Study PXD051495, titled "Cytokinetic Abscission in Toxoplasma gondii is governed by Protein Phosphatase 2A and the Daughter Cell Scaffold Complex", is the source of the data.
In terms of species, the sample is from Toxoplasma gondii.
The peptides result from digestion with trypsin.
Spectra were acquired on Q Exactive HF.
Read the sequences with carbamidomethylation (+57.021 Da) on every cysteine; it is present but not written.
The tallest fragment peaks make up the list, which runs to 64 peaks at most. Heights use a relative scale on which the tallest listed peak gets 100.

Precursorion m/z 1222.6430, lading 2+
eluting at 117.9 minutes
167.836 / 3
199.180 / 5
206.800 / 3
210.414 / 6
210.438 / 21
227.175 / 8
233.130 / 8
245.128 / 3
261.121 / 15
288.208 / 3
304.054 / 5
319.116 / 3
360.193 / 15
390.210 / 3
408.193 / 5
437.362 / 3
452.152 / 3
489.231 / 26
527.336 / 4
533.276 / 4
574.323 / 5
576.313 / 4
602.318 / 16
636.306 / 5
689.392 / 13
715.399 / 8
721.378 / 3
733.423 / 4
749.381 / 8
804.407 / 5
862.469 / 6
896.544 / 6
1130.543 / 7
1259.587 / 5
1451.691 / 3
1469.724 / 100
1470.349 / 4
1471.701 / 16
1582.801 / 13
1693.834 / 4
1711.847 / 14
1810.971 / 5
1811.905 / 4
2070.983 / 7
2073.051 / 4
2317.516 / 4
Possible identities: {"LLFPYVEIPLEYYDLSVTNR": "very high"}
Formula: C117H174N24O33
Precursor mass error: +1.6 ppm
Source protein: isocitrate dehydrogenase (NADP(+)) (TGME49_313140, S8EUA8)
Protein positions: 202-221
Species: Toxoplasma gondii
Matched peaks: [(1469.724, "y12"), (489.231, "int PYVE"), (602.318, "int PYVEI"), (261.121, "int PY"), (360.193, "int PYV"), (1711.847, "y14"), (1582.801, "y13"), (689.392, "y6"), (227.175, "b2"), (1130.543, "y9"), (862.469, "b7"), (199.180, "a2"), (408.193, "int FPY"), (1259.587, "y10"), (733.423, "b6"), (1693.834, "y14-H2O"), (576.313, "y5"), (245.128, "int FP"), (390.210, "y3")]